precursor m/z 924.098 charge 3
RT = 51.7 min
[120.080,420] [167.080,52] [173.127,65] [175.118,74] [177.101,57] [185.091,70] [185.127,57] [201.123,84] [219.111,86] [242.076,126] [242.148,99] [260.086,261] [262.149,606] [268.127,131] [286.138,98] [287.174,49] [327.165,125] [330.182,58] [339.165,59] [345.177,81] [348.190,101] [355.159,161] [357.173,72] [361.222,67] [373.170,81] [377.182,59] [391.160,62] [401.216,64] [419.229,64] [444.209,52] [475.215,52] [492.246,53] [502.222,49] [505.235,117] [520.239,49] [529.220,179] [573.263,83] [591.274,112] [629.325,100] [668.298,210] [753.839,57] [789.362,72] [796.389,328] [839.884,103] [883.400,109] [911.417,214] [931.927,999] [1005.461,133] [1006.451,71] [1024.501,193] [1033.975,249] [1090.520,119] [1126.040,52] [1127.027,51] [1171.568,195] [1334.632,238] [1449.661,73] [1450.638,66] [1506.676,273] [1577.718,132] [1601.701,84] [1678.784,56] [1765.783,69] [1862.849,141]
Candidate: GDSLFALGFPSTAGDYFLDKYQDSR - firm
Modifications: none | Monoisotopic mass: 2769.2922 Da | Matched intensity: 87% | Bond coverage: 21 of 24 | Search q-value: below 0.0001
Fragment annotation:
Imm-F	120.080
int(PS-H2O)	167.080
int(SL-CO)	173.127
y1	175.118
int(PS)	185.091
int(AL)	185.127
int(SL)	201.123
int(FA)	219.111
b3-H2O	242.076
int(ALG)	242.148
b3	260.086
y2	262.149
int(PST-H2O)	268.127
int(PST)	286.138
int(SLF-H2O)	330.182
a4	345.177
int(SLF)	348.190
b4-H2O	355.159
int(PSTA)	357.173
b4	373.170
int(SLFA)	419.229
a5	492.246
b5-H2O	502.222
y4	505.235
b5	520.239
int(PSTAGD)	529.220
b6-H2O	573.263
b6	591.274
y5	668.298
y12++	753.839
y13++	789.362
y6	796.389
y14++	839.884
y15++	883.400
y7	911.417
y16++	931.927
y17++	1005.461
y8	1024.501
y18++	1033.975
y19++	1090.520
y20++	1126.040
y9	1171.568
y10	1334.632
y11	1449.661
y12	1506.676
y13	1577.718
y15	1765.783
y16	1862.849

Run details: Digestion enzyme: trypsin. The fragmentation method was HCD, and the measurements were made on Orbitrap Exploris 480.